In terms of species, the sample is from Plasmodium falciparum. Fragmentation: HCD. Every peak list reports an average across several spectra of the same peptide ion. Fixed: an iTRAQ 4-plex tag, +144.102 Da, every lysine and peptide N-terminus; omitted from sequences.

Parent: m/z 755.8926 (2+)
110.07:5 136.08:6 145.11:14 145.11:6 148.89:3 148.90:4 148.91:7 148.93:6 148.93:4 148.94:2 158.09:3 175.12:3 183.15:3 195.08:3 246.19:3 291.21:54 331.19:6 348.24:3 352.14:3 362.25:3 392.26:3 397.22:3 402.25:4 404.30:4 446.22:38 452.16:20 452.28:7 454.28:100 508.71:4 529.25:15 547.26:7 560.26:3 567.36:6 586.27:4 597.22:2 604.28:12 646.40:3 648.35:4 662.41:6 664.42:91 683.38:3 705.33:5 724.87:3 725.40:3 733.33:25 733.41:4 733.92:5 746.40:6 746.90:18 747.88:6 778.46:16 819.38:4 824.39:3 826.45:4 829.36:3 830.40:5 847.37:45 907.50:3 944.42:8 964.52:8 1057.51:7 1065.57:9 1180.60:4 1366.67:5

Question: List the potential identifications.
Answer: WDTGENPIYK, very high

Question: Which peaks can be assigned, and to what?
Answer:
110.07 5 none
136.08 6 imm Y
145.11 14 intact tag
145.11 6 none
148.89 3 none
148.90 4 none
148.91 7 none
148.93 6 none
148.93 4 none
148.94 2 none
158.09 3 none
175.12 3 none
183.15 3 none
195.08 3 none
246.19 3 none
291.21 54 y1
331.19 6 b1
348.24 3 none
352.14 3 none
362.25 3 none
392.26 3 none
397.22 3 none
402.25 4 none
404.30 4 none
446.22 38 b2
452.16 20 none
452.28 7 none
454.28 100 y2
508.71 4 none
529.25 15 b3-H2O
547.26 7 b3
560.26 3 none
567.36 6 y3
586.27 4 b4-H2O
597.22 2 none
604.28 12 b4
646.40 3 y4-H2O
648.35 4 none
662.41 6 none
664.42 91 y4
683.38 3 none
705.33 5 a5
724.87 3 none
725.40 3 none
733.33 25 b5
733.41 4 none
733.92 5 none
746.40 6 none
746.90 18 none
747.88 6 none
778.46 16 y5
819.38 4 a6
824.39 3 none
826.45 4 none
829.36 3 b6-H2O
830.40 5 none
847.37 45 b6
907.50 3 y6
944.42 8 b7
964.52 8 y7
1057.51 7 b8
1065.57 9 y8
1180.60 4 y9
1366.67 5 none